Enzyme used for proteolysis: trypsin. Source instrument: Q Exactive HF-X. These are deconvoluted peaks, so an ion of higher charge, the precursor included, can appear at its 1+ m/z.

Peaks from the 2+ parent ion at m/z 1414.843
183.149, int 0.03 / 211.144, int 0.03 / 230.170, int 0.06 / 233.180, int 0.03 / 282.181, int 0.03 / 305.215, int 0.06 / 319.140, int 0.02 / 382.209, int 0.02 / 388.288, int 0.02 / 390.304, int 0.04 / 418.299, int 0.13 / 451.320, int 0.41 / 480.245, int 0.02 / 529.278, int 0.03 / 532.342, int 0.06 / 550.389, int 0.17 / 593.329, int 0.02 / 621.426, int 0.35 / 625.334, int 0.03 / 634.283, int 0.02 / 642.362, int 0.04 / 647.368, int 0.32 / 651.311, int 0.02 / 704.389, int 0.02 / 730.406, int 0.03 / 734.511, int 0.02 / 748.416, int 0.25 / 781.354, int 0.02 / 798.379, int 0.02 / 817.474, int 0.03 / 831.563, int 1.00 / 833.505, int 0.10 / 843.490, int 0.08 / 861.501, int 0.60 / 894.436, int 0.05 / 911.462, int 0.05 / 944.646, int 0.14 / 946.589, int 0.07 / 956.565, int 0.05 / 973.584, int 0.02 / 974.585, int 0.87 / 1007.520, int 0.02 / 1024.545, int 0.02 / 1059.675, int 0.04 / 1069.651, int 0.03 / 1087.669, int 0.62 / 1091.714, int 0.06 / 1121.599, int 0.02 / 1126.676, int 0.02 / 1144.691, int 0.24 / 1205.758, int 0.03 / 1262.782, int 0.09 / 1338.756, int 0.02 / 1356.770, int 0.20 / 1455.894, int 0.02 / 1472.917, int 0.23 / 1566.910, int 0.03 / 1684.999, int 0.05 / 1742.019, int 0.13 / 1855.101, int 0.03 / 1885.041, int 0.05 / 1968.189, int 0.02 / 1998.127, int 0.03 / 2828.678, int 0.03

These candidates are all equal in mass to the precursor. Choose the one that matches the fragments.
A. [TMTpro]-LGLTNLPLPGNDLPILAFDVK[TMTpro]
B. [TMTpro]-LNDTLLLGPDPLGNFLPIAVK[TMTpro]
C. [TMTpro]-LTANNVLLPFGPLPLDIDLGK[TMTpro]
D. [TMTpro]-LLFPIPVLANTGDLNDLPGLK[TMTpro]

Choose B, [TMTpro]-LNDTLLLGPDPLGNFLPIAVK[TMTpro].

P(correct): 0.99
Peak assignments:
  183.15 PL-CO internal
  211.14 PL internal
  282.18 PIA internal
  305.22 cleaved tag
  319.14 GNF internal
  382.21 PLGN internal
  390.30 a1
  418.30 b1
  451.32 y1
  480.25 PDPLG internal
  529.28 PLGNF internal
  532.34 b2
  550.39 y2
  621.43 y3
  642.36 PLGNFL internal
  647.37 b3
  730.41 b4-H2O
  734.51 y4
  748.42 b4
  831.56 y5
  833.51 a5
  843.49 b5-H2O
  861.50 b5
  944.65 y6
  946.59 a6
  956.57 b6-H2O
  974.59 b6
  1059.68 a7
  1069.65 b7-H2O
  1087.67 b7
  1091.71 y7
  1126.68 b8-H2O
  1144.69 b8
  1205.76 y8
  1262.78 y9
  1338.76 b10-H2O
  1356.77 b10
  1455.89 y11-NH3
  1472.92 y11
  1566.91 b12
  1685.00 y13
  1742.02 y14
  1855.10 y15
  1885.04 b15
  1968.19 y16
  1998.13 b16
  2828.68 parent